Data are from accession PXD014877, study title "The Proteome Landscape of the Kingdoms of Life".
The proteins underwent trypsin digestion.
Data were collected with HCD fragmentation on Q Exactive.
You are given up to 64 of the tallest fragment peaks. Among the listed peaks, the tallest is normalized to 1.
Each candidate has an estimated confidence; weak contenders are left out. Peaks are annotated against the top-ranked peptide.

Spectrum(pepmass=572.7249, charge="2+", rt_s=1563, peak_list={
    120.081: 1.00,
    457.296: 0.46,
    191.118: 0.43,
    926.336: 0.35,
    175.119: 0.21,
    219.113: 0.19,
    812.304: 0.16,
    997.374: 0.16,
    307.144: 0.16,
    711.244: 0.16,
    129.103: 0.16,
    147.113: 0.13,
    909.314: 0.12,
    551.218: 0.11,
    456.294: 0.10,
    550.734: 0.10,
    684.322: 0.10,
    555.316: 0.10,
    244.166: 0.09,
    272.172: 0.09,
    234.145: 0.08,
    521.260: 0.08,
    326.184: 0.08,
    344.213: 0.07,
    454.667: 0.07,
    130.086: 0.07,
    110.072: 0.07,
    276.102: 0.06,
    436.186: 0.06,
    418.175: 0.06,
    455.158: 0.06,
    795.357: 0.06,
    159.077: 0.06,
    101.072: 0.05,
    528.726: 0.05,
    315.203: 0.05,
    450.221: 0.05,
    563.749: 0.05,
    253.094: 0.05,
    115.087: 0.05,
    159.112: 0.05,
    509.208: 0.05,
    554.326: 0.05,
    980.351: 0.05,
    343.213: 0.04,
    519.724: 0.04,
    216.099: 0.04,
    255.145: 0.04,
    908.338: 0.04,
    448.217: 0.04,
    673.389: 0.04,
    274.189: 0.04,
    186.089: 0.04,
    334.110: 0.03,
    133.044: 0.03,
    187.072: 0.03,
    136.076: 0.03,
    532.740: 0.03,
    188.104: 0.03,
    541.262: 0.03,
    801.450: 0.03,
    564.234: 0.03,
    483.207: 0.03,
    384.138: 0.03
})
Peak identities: immonium F 120.081; y1-18 129.103; y1-17 130.086; immonium C(cam) 133.044; y1 147.113; int. AN 186.089; int. NT-28 188.104; a2 191.118; int. NT 216.099; b2 219.113; y2 307.144; y3-18 418.175; y3 436.186; y7-18^2+ 454.667; y7-17^2+ 455.158; y4 551.218; y5 711.244; y7-17 909.314; y7 926.336; y8-17 980.351; y8 997.374
Proposed sequence: FANTC[Carbamidomethyl]DEC[Carbamidomethyl]K
Assignment confidence: near certain
PTMs: carbamidomethylation on C5 and carbamidomethylation on C8
Elemental formula: C45H69N13O18S2
Explained intensity: 54%
Bonds covered: 7 of 8
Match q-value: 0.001
Specificity: one end was not made by the enzyme
Residues whose order the peaks leave open: N3-T4